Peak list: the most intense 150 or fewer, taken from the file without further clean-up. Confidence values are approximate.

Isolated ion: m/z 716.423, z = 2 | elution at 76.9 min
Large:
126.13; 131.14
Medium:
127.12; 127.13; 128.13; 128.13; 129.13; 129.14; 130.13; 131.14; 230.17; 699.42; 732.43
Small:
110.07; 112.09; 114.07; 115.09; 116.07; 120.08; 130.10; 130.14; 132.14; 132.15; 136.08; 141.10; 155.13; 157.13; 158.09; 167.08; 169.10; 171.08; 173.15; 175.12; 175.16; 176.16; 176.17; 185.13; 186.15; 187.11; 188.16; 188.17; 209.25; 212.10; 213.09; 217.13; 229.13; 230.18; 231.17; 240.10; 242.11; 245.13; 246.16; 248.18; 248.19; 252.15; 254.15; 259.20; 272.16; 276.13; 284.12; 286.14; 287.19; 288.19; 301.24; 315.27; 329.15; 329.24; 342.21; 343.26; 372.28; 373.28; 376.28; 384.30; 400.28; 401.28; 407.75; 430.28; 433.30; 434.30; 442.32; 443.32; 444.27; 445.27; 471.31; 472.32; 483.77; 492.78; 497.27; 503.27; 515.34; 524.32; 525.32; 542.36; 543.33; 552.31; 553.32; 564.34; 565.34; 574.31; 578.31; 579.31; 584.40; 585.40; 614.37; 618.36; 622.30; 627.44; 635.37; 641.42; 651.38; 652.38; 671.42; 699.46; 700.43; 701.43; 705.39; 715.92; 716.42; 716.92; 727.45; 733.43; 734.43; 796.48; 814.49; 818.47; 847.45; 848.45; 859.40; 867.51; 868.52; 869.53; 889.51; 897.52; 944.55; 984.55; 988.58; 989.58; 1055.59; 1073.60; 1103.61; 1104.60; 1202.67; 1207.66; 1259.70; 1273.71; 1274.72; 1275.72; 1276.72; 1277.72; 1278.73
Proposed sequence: [+229.1629]-VDVAISTSALAR
Estimated confidence: secure
Mods: a TMT 6/10/11-plex tag on the N-terminus
Chemical formula: C59[13C]4H111N16[15N]O20
Theoretical neutral mass: 1430.8296 Da
Matched intensity: 63%
Cleavages seen: 10 of 11
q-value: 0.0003
Source protein: COMM domain-containing protein 5 (COMMD5, Q9GZQ3)
Location: 159-170
Taxon: Homo sapiens
Labelled peaks:
reporter ion	126.13
reporter ion	131.14
intact tag	230.17
reporter ion	127.13
reporter ion	129.13
reporter ion	129.14
reporter ion	131.14
reporter ion	130.13
reporter ion	127.12
reporter ion	128.13
reporter ion	128.13
y1	175.12
reporter ion	130.14
b2	444.27
b4	614.37
precursor²⁺	716.42
y10	988.58
b5	727.45
y11	1103.61
a1	301.24
b3	543.33
b1	329.24
precursor²⁺ M+1	716.92
intact tag M+1	231.17
y1-NH3	158.09
y9	889.51
DVA internal	286.14
y2-NH3	229.13
y7	705.39
y10 M+1	989.58
y8	818.47
b6	814.49
b6-H2O	796.48
b8-H2O	984.55
reporter ion M+1	132.15
b7-H2O	897.52
b9-H2O	1055.59
a3	515.34
y3-NH3	342.21
imm R-NH3	112.09
y2	246.16
b9	1073.60
a5	699.46
AIS-H2O internal	254.15
y11 M+1	1104.60
y4	430.28
b2 M+1	445.27
y6	618.36
reporter ion M+1	132.14
AIS internal	272.16

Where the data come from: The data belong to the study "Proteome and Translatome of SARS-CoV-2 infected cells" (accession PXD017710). This sample is of Homo sapiens origin. Recorded for this sample: run type: fraction series; material: cells; fraction: 5. The digest was prepared with trypsin. Instrument: Q Exactive HF, HCD.